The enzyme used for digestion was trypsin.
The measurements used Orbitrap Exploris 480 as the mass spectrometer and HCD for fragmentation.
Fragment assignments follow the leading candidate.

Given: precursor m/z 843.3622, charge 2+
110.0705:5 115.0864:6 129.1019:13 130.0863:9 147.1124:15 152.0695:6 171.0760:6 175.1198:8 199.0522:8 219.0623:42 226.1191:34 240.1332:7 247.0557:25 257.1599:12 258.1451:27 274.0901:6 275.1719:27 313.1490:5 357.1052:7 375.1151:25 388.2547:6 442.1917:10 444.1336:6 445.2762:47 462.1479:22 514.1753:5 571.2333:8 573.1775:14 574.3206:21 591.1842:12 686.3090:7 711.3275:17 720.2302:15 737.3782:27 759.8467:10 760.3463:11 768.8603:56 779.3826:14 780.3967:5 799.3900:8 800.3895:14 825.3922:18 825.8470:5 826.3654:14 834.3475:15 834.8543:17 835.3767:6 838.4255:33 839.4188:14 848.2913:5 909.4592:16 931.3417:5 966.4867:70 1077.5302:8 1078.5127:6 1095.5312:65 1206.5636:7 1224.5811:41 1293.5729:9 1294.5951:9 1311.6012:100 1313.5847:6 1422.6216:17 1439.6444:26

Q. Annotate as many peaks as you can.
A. 129.1019 [y1-H2O], 130.0863 [y1-NH3], 147.1124 [y1], 219.0623 [a2], 226.1191 [PQ internal], 247.0557 [b2], 257.1599 [y2-H2O], 258.1451 [y2-NH3], 275.1719 [y2], 313.1490 [PQS internal], 357.1052 [b3-H2O], 375.1151 [b3], 388.2547 [y3], 442.1917 [PQSE internal], 444.1336 [b4-H2O], 445.2762 [y4], 462.1479 [b4], 571.2333 [PQSEE internal], 573.1775 [b5-H2O], 574.3206 [y5], 591.1842 [b5], 711.3275 [y13-H2O^2], 720.2302 [b6], 737.3782 [y6], 759.8467 [y14-H2O^2], 760.3463 [y14-NH3^2], 768.8603 [y14^2], 834.3475 [parent-H2O^2], 834.8543 [parent-NH3^2], 838.4255 [y7], 848.2913 [b8], 909.4592 [y8], 966.4867 [y9], 1077.5302 [y10-H2O], 1078.5127 [y10-NH3], 1095.5312 [y10], 1206.5636 [y11-H2O], 1224.5811 [y11], 1293.5729 [y12-H2O], 1294.5951 [y12-NH3], 1311.6012 [y12], 1422.6216 [y13-NH3], 1439.6444 [y13]

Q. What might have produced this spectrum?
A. C(mmts)PQSEEGATYEGIQK - 99%

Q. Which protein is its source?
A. Cytosolic 10-formyltetrahydrofolate dehydrogenase (Aldh1l1, P28037), residues 191 to 205 (not unique: other genes encoding it, 1).

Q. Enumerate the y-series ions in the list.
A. y1, y2, y3, y4, y5, y6, y7, y8, y9, y10, y11, y12, y13 and y14.